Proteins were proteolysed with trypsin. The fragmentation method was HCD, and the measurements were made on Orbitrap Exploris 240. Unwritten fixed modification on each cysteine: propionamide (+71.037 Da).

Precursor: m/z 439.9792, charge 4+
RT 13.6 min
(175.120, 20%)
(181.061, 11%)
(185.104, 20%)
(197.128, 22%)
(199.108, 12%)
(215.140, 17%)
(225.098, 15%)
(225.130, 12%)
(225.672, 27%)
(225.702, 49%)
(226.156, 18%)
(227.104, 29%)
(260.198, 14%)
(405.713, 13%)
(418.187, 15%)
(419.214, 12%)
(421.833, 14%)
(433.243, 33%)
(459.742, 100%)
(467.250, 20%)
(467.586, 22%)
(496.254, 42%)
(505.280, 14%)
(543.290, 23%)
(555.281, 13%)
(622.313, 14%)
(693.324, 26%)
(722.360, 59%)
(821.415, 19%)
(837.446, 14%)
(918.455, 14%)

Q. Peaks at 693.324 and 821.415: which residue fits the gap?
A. The spacing of 128.091 matches lysine (K), whose residue mass is 128.095.

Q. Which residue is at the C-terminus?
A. Lysine [K].

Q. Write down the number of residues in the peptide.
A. It contains 14 residues.

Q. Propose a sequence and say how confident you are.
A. EDIRPEVPKDECKK (secure)

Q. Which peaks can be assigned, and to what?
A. 459.742: y7++ | 722.360: b6-H2O+ | 496.254: b4-H2O+ | 227.104: int PE | 693.324: y5+ | 543.290: y13+++ | 467.586: y11+++ isotope | 197.128: int VP | 467.250: y11+++ | 821.415: y6+ | 226.156: int PK | 918.455: y7+ | 622.313: y10++ | 199.108: int PE-CO | 225.130: y3++

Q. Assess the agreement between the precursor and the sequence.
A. Using the theoretical m/z of 439.9779, one obtains an error of +2.9 ppm.

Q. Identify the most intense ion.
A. At m/z 459.742 the ion is y7++, which denotes the last 7 residues (PKDECKK), charge 2+.